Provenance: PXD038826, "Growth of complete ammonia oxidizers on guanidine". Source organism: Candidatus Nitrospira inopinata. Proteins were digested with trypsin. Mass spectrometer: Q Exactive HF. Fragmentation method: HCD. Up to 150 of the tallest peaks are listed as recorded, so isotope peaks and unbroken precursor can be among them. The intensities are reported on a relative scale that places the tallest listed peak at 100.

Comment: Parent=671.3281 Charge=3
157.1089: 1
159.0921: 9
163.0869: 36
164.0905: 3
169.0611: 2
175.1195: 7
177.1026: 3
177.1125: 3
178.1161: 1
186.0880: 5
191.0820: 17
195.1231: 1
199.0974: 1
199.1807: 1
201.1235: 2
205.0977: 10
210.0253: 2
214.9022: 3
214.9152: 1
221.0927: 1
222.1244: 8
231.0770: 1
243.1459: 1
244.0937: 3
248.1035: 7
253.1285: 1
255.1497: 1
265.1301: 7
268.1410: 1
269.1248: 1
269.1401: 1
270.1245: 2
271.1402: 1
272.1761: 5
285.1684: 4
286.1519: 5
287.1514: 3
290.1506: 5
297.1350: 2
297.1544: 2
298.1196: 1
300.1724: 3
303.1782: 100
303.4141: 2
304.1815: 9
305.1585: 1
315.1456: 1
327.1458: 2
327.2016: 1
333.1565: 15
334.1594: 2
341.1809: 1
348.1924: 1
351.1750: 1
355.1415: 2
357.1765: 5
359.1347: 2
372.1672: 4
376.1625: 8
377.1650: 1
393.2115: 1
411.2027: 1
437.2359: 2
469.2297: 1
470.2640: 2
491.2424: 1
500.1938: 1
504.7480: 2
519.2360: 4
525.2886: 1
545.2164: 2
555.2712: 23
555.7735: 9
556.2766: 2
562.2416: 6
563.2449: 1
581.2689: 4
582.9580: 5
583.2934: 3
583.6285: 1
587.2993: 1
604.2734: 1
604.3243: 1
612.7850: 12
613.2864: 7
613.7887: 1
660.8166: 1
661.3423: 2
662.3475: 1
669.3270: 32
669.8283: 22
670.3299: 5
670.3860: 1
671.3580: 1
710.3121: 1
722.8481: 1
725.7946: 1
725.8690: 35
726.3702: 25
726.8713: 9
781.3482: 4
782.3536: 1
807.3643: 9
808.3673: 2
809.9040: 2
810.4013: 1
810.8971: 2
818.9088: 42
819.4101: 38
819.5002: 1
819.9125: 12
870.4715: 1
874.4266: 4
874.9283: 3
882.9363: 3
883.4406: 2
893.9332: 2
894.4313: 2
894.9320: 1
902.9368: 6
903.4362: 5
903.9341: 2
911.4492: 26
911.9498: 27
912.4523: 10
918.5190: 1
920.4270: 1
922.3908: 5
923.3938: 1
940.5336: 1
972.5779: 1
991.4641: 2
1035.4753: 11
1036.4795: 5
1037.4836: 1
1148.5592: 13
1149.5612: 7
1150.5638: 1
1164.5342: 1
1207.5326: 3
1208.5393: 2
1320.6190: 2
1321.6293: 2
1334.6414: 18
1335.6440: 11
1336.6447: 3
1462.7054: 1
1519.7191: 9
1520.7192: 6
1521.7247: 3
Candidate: (carb)-FGQWILDTARAEYDQR - 85%
Mods: carbamylation on the N-terminus; Molecular formula: C89H130N26O28; Calculated mass: 2010.9548 Da; Share of listed intensity explained: 71%; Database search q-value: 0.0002; Measured neutral mass: 2010.962 Da; Order taken from the database: Y13-D14
Assignments: 157.11 y1-H2O, 159.09 imm(W), 163.09 a1, 164.09 a1 13C, 175.12 y1, 186.09 int GQ, 191.08 b1, 244.09 int DQ, 248.10 b2, 272.18 int WI-CO, 285.17 y2-H2O, 286.15 y2-NH3, 287.15 int QW-CO, 300.17 int WI, 303.18 y2, 304.18 y2 13C, 315.15 int QW, 359.13 b3-NH3, 372.17 int GQW, 376.16 b3, 377.17 b3 13C, 469.23 y7²⁺, 504.75 y8²⁺, 545.22 b4-NH3, 555.27 y9²⁺, 555.77 y9²⁺ 13C, 556.28 y9²⁺ 13C2, 562.24 b4, 563.24 b4 13C, 581.27 y4, 604.27 y10-NH3²⁺, 612.79 y10²⁺, 613.29 y10²⁺ 13C, 613.79 y10²⁺ 13C2, 660.82 y11-NH3²⁺, 669.33 y11²⁺, 669.83 y11²⁺ 13C, 670.33 y11²⁺ 13C2, 710.31 y5, 725.87 y12²⁺, 726.37 y12²⁺ 13C, 726.87 y12²⁺ 13C2, 781.35 y6, 782.35 y6 13C, 809.90 y13-H2O²⁺, 810.40 y13-H2O²⁺ 13C, 810.90 y13-H2O²⁺ 13C2, 818.91 y13²⁺, 819.41 y13²⁺ 13C, 819.91 y13²⁺ 13C2, 874.43 y14-NH3²⁺, 874.93 y14-NH3²⁺ 13C, 882.94 y14²⁺, 883.44 y14²⁺ 13C, 902.94 y15-NH3²⁺, 903.44 y15-NH3²⁺ 13C, 903.93 y15-NH3²⁺ 13C2, 911.45 y15²⁺, 911.95 y15²⁺ 13C, 912.45 y15²⁺ 13C2, 920.43 y7-NH3, 991.46 y8-NH3, 1207.53 y10-NH3, 1208.54 y10-NH3 13C, 1320.62 y11-NH3, 1321.63 y11-NH3 13C